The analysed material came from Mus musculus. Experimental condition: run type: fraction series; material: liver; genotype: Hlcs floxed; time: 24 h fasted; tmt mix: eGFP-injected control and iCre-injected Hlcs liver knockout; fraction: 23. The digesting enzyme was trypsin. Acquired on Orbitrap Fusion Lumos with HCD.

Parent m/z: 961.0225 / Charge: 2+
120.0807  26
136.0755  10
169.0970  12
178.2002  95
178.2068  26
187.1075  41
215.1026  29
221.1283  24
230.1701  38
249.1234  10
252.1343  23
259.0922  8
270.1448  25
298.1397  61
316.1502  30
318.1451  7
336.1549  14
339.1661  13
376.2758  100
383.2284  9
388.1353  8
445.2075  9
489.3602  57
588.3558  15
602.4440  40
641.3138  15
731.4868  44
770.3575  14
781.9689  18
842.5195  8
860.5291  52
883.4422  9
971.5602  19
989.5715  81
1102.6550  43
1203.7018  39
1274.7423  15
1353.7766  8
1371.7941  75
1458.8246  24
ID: DVTFSPATIEEELIK[+229.1629] 0.99
Formula: C84[13C]4H142N17[15N]O29
Calculated mass: 1920.0295 Da
Error: +0.5 ppm
Backbone bonds with an ion: 13 of 14
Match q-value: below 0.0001
Protein match: Mesencephalic astrocyte-derived neurotrophic factor (Manf, Q9CXI5)
Location: 45-59
Peak annotations: {"imm. F": 120.0807, "internal PA": 169.0970, "a2": 187.1075, "b2": 215.1026, "internal TF-CO": 221.1283, "tag ion": 230.1701, "internal TF": 249.1234, "internal PAT-H2O": 252.1343, "internal EE": 259.0922, "internal PAT": 270.1448, "b3-H2O": 298.1397, "b3": 316.1502, "internal TFS-H2O": 318.1451, "internal TFS": 336.1549, "y1": 376.2758, "internal PATI": 383.2284, "internal EEE": 388.1353, "b4-H2O": 445.2075, "y2": 489.3602, "y3": 602.4440, "internal PATIEE": 641.3138, "y4": 731.4868, "y5-H2O": 842.5195, "y5": 860.5291, "y6-H2O": 971.5602, "y6": 989.5715, "y7": 1102.6550, "y8": 1203.7018, "y9": 1274.7423, "y10-H2O": 1353.7766, "y10": 1371.7941, "y11": 1458.8246}